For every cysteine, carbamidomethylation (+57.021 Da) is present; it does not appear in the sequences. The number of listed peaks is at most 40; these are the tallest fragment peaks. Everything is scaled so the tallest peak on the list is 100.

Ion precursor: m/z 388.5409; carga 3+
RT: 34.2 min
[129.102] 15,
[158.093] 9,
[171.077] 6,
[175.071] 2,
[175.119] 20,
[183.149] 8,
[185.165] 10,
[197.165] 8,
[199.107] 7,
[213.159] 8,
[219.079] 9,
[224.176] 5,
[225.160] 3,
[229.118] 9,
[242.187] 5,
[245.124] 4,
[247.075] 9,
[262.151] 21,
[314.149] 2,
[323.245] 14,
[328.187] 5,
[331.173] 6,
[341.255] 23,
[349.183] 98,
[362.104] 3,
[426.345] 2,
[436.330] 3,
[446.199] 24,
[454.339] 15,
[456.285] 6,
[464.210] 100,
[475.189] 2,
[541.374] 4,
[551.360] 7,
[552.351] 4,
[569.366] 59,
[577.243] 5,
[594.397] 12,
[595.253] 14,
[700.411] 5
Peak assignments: 175.119 y1; 262.151 y2; 349.183 y3; 464.210 y4; 595.253 y5; 242.187 b2; 341.255 b3; 454.339 b4; 569.366 b5; 700.411 b6; 158.093 y1-NH3; 245.124 y2-NH3; 331.173 y3-H2O; 446.199 y4-H2O; 577.243 y5-H2O; 224.176 b2-H2O; 225.160 b2-NH3; 323.245 b3-H2O; 436.330 b4-H2O; 551.360 b5-H2O; 426.345 a4; 541.374 a5; 175.071 int. SS; 185.165 int. LV-CO; 213.159 int. LV; 219.079 int. DM-CO; 229.118 int. LD; 247.075 int. DM; 328.187 int. VLD; 362.104 int. DMD; 475.189 int. LDMD
Peptide call: KLVLDMDSSR, 99%
PTMs: none
Monoisotopic mass: 1162.6016 Da
Mass error: -0.6 ppm
Explained intensity: 88%
Protein: Rho GTPase-activating protein 44 (ARHGAP44, Q17R89)
Protein positions: 144-153
Order not shown by the fragments: K1-L2

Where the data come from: Species sampled: Homo sapiens. For these spectra the fragmentation method was HCD.